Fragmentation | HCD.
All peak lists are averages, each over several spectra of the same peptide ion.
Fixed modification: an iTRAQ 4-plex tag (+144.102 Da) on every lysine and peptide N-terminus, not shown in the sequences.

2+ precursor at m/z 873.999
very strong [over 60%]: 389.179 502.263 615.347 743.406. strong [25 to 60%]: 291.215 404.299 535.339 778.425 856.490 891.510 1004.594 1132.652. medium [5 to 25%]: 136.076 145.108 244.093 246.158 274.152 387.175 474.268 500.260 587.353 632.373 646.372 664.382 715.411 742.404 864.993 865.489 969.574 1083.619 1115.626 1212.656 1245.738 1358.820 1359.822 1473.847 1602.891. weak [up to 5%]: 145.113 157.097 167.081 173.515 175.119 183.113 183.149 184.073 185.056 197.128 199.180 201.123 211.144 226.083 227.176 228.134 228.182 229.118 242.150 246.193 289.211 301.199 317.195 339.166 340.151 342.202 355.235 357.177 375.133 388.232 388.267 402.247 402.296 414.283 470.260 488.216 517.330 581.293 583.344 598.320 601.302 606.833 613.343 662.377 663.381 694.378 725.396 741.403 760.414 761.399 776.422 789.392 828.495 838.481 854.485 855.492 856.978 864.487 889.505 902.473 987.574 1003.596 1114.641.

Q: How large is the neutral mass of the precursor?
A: With 1.00728 as the proton mass, (m/z − 1.00728) × 2 = 1745.983 Da.

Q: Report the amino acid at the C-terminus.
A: K, lysine.

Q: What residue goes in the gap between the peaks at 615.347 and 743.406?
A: The gap amounts to 128.059; the matching residue is glutamine (Q) at residue mass 128.059.

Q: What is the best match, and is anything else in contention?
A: EDLLQLLNEMLK (confidence 0.99)

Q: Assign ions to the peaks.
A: 291.215: y1, 404.299: y2, 535.339: y3, 664.382: y4, 778.425: y5, 891.510: y6, 1004.594: y7, 1132.652: y8, 1245.738: y9, 1358.820: y10, 1473.847: y11, 274.152: b1, 389.179: b2, 502.263: b3, 615.347: b4, 743.406: b5, 856.490: b6, 969.574: b7, 1083.619: b8, 1212.656: b9, 517.330: y3-H2O, 646.372: y4-H2O, 760.414: y5-H2O, 761.399: y5-NH3, 987.574: y7-NH3, 1114.641: y8-H2O, 1115.626: y8-NH3, 725.396: b5-H2O, 838.481: b6-H2O, 246.158: a1, 474.268: a3, 587.353: a4, 715.411: a5, 828.495: a6, 864.993: parent-H2O^2, 865.489: parent-NH3^2, 199.180: int LL-CO, 201.123: int DL-CO, 226.083: int NE-H2O, 227.176: int LL, 228.134: int LN, 229.118: int DL, 242.150: int LQ, 244.093: int NE, 339.166: int LNE-H2O, 342.202: int DLL, 355.235: int LLQ, 357.177: int LNE, 375.133: int NEM, 470.260: int DLLQ, 488.216: int LNEM, 145.108: intact tag, 1359.822: y10+i

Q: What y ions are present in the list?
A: y1, y2, y3, y4, y5, y6, y7, y8, y9, y10 and y11.

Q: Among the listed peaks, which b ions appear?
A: b1, b2, b3, b4, b5, b6, b7, b8 and b9.

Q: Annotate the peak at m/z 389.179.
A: mz=389.179; ion=b2; description=the first 2 residues (ED), charge 1+